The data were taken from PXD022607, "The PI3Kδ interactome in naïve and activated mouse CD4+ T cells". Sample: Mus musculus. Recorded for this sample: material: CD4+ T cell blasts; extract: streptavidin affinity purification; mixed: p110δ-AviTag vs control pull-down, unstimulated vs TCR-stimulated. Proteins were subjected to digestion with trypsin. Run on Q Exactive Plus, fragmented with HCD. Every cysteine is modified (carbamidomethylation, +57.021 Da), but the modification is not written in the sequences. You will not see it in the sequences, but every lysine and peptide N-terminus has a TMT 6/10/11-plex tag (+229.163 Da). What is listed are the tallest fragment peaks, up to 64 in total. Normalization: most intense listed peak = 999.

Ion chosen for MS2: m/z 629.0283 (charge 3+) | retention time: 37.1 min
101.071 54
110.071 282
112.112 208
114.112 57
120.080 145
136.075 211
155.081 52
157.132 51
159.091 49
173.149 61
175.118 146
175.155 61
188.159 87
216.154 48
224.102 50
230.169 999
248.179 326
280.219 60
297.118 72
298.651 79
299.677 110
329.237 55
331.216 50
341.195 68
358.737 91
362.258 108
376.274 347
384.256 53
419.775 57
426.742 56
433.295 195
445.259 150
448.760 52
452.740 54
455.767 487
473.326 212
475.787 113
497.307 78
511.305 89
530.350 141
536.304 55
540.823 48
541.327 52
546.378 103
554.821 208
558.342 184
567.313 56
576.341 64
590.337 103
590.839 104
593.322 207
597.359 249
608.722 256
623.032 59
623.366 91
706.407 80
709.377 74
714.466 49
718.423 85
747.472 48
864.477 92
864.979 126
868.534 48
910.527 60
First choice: KEFSASAIGCK
P(correct): 99%
Calculated mass: 1884.0748 Da
Precursor error: -6.2 ppm
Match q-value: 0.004
Protein: Kelch-like protein 25 (Klhl25, Q8R2P1)
Protein positions: 331-341
Organism: Mus musculus
Neutral mass: 1884.063 Da
Order not fixed by the main ion series: K1-E2, F3-S4
Fragment annotation: Imm-F 120.080; intact tag 230.169; b2++ 358.737; y1 376.274; b4++ 475.787; b5++ 511.305; y2 536.304; b6++ 554.821; b7++ 590.337; b7++ isotope 590.839; y3 593.322; y4 706.407; y6 864.477